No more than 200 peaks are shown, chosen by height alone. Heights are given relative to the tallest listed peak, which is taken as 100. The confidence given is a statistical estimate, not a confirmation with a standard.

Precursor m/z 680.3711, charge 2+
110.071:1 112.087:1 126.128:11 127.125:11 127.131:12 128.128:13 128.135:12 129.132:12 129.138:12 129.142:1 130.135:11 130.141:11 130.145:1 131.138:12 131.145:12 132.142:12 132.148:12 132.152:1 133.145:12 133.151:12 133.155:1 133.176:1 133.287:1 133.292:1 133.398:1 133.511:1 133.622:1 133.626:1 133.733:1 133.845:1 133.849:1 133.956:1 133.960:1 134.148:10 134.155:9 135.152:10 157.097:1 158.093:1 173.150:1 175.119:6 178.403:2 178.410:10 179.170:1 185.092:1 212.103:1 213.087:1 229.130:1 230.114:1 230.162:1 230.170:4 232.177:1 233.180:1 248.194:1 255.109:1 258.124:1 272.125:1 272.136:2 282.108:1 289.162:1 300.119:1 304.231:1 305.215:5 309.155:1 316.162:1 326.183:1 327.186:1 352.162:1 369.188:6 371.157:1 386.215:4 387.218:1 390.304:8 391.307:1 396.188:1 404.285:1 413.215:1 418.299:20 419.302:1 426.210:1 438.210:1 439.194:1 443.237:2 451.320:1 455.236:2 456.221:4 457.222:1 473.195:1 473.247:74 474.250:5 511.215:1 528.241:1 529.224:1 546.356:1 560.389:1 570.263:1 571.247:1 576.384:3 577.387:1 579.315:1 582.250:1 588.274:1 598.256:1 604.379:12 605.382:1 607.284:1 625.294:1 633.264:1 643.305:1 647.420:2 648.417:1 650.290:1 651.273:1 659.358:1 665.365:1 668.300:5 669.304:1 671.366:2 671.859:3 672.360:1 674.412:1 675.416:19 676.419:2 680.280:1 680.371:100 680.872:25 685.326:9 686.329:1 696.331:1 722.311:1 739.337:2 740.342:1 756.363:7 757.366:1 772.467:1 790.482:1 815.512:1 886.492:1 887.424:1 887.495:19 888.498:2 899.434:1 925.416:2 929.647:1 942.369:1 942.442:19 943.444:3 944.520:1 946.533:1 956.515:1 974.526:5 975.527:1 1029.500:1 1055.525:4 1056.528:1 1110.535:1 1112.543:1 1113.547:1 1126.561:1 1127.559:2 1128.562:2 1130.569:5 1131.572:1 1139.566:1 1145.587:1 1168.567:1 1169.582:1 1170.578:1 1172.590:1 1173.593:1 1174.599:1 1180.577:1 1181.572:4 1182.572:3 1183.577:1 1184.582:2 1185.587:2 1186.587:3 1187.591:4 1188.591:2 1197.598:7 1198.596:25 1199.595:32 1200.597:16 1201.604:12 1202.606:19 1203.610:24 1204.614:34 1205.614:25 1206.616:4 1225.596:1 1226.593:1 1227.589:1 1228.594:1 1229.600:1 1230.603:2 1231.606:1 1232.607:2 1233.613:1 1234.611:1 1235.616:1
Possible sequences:
- (tmtpro)-LWAPDSPNR [near certain, 99%]
Mods: a TMTpro tag on the N-terminus
Share of listed intensity explained: 66%
Bonds covered: 8 of 8
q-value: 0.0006
Protein match: Phospholipase A-2-activating protein (PLAA, Q9Y263)
Residues: 45-53
Organism: Homo sapiens
Order taken from the database: none
Marked peaks:
175.119,y1 +R
289.162,y2 +N
386.215,y3 +P
473.247,y4 +S
588.274,y5 +D
685.326,y6 +P
756.363,y7 +A
942.442,y8 +W
418.299,b1 +(tmtpro)-L
604.379,b2 +W
675.416,b3 +A
772.467,b4 +P
887.495,b5 +D
974.526,b6 +S
158.093,y1-17
272.136,y2-17
369.188,y3-17
455.236,y4-18
456.221,y4-17
570.263,y5-18
571.247,y5-17
668.300,y6-17
739.337,y7-17
925.416,y8-17
956.515,b6-18
390.304,a1
576.384,a2
647.420,a3
946.533,a6
671.366,prec-18^2
671.859,prec-17^2
680.371,prec^2
157.097,internal-SP-28
185.092,internal-SP
212.103,internal-PN
213.087,internal-PD
258.124,internal-WA
282.108,internal-PDS-18
300.119,internal-PDS
371.157,internal-APDS
511.215,internal-PDSPN
112.087,R-17 immonium
305.215,intact tag
126.128,reporter
127.125,reporter
127.131,reporter
128.128,reporter
128.135,reporter
129.132,reporter
129.138,reporter
129.142,reporter
130.135,reporter
130.141,reporter
130.145,reporter
131.138,reporter
131.145,reporter
132.142,reporter
132.148,reporter
132.152,reporter
133.145,reporter
133.151,reporter
133.155,reporter
134.148,reporter
134.155,reporter
135.152,reporter
387.218,y3+i
391.307,a1+i
419.302,b1+i
457.222,y4-17+i
474.250,y4+i
577.387,a2+i
605.382,b2+i
669.304,y6-17+i
672.360,prec-17^2+i
676.419,b3+i
680.872,prec^2+i
686.329,y6+i
740.342,y7-17+i
757.366,y7+i
888.498,b5+i
943.444,y8+i
975.527,b6+i

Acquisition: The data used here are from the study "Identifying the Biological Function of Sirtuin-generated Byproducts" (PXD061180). Source organism: Homo sapiens. Conditions of this sample: strain: HCT116; material: cell lysate; extract: soluble fraction after 48-58 °C heat gradient; multiplexed treatments: water control, O-acetyl-ADP-ribose, ADP-ribose, nicotinamide, NAD, AMP (1 mM each). Protein digestion was performed with trypsin. Fragmentation: HCD; instrument: Orbitrap Fusion Lumos.